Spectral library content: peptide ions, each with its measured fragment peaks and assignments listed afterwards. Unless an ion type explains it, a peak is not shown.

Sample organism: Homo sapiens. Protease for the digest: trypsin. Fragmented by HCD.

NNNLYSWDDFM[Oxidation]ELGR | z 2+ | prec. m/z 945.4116
Mz 120.081 Int 0.09 <imm F>
Mz 136.076 Int 0.16 <imm Y>
Mz 175.119 Int 0.16 <y1+>
Mz 212.067 Int 0.26 <b2-NH3+>
Mz 229.094 Int 1.00 <b2+>
Mz 232.140 Int 0.35 <y2+>
Mz 249.159 Int 0.09 <int LY-CO>
Mz 277.155 Int 0.07 <int LY>
Mz 326.109 Int 0.16 <b3-NH3+>
Mz 343.135 Int 0.85 <b3+>
Mz 345.224 Int 0.09 <y3+>
Mz 428.225 Int 0.09 <a4+>
Mz 439.194 Int 0.29 <b4-NH3+>
Mz 456.220 Int 0.50 <b4+>
Mz 474.262 Int 0.08 <y4+>
Mz 619.280 Int 0.15 <b5+>
Mz 768.374 Int 0.31 <y6+>
Mz 883.403 Int 0.15 <y7+>
Mz 934.425 Int 0.11 <y8-CH4SO+>
Mz 998.430 Int 0.48 <y8+>
Mz 1184.508 Int 0.37 <y9+>
Mz 1207.531 Int 0.38 <y10-CH4SO+>
Mz 1271.534 Int 0.98 <y10+>
Mz 1370.601 Int 0.34 <y11-CH4SO+>
Mz 1434.608 Int 0.56 <y11+>
Reliability: firm

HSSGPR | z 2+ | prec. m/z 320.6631
Mz 110.073 Int 1.00 <imm H>
Mz 175.120 Int 0.04 <y1+>
Mz 197.105 Int 0.04 <a2+>
Mz 225.101 Int 0.17 <b2+>
Mz 255.148 Int 0.09 <y2-NH3+>
Mz 311.661 Int 0.04 <precursor-H2O++>
Mz 312.169 Int 0.05 <y3-NH3+>
Mz 329.197 Int 0.04 <y3+>
Mz 369.154 Int 0.03 <b4+>
Mz 416.230 Int 0.28 <y4+>
Mz 485.248 Int 0.03 <y5-H2O+>
Mz 503.263 Int 0.69 <y5+>
Reliability: firm